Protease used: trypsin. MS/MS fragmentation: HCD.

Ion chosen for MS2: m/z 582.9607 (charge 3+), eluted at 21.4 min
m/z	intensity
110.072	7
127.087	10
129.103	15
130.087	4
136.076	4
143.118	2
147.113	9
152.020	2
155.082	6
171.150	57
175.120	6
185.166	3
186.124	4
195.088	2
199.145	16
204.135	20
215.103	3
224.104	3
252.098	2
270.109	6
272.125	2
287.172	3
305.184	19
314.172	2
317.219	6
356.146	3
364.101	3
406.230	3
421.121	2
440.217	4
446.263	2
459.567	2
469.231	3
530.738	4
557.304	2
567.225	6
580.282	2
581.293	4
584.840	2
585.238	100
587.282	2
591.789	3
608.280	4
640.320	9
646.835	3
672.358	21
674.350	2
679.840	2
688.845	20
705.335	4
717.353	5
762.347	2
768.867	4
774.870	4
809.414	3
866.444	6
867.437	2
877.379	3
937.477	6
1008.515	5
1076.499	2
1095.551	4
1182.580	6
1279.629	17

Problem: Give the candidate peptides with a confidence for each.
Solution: VVDGPPSSAAGHPEEIGK (0.99)

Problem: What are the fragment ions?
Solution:
mz,ion
110.072,immonium H
127.087,GP-CO internal
129.103,y1-H2O+
130.087,y1-NH3+
147.113,y1+
155.082,GP internal
171.150,a2+
186.124,y2-H2O+
195.088,GH internal
199.145,b2+
204.135,y2+
215.103,VD internal
270.109,DGP internal
272.125,VDG internal
314.172,b3+
317.219,y3+
356.146,PEE internal
440.217,PPSSA internal
446.263,y4+
469.231,PEEI internal
591.789,y12++
640.320,y13++
672.358,y6+
679.840,y14-H2O++
688.845,y14++
717.353,y15++
774.870,y16++
809.414,y7+
866.444,y8+
937.477,y9+
1008.515,y10+
1095.551,y11+
1182.580,y12+
1279.629,y13+

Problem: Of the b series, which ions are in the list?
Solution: b2 and b3.

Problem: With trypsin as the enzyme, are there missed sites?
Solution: It has none.

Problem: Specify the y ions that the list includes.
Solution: y1, y2, y3, y4, y6, y7, y8, y9, y10, y11, y12, y13, y14, y15 and y16.